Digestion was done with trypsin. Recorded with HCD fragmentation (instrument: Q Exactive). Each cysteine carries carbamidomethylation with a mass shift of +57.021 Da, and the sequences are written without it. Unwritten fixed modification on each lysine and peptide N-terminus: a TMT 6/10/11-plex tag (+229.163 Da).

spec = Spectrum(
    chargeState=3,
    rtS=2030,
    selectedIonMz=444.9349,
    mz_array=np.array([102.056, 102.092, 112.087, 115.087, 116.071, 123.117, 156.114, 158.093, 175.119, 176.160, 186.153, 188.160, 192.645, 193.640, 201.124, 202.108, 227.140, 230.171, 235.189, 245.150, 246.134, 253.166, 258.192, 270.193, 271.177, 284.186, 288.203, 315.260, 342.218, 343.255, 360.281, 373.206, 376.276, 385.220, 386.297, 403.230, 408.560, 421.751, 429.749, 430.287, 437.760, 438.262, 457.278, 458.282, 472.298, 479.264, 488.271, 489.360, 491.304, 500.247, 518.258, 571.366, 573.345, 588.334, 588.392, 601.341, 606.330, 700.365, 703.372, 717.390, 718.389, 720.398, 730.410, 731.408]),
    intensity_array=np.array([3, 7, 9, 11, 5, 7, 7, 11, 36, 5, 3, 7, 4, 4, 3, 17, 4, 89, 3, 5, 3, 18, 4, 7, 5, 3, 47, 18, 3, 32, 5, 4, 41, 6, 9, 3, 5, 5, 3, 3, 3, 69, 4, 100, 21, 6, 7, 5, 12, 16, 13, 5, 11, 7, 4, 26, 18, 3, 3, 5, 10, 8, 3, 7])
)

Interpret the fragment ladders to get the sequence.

Precursor record: m/z 444.9349 | charge 3+ | neutral mass 1331.783 Da.

Series: y; read from: C-terminus; start: water plus a proton (19.018):
y1 376.276: +357.258 = K(+229.16)
y2 491.304: +115.028 = D
y3 606.330: +115.026 = D
What is left from the last y ion to MH+: 726.46 = unidentified residues

Stepping through the b ions from the N-terminus, beginning from a proton (1.007):
b1 343.255: +342.248 = L/I with the terminal +229.16
b2 458.282: +115.027 = D
b3 571.366: +113.084 = L/I

Joining the ladders at b 571.366 and y 606.330: 156.10 = R

Match = LDLRDDK, mass (calc.) = 1331.781 Da. The mass differences alone cannot distinguish L from I.

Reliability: secure
Ion assignments:
* 112.087 = immonium R-NH3
* 230.171 = cleaved tag
* 315.260 = a1
* 343.255 = b1
* 373.206 = y4-NH3++
* 376.276 = y1
* 385.220 = int. DLR
* 421.751 = b5++
* 429.749 = y5-NH3++
* 430.287 = a2
* 438.262 = y5++
* 458.282 = b2
* 479.264 = b6++
* 491.304 = y2
* 500.247 = int. DLRD
* 571.366 = b3
* 606.330 = y3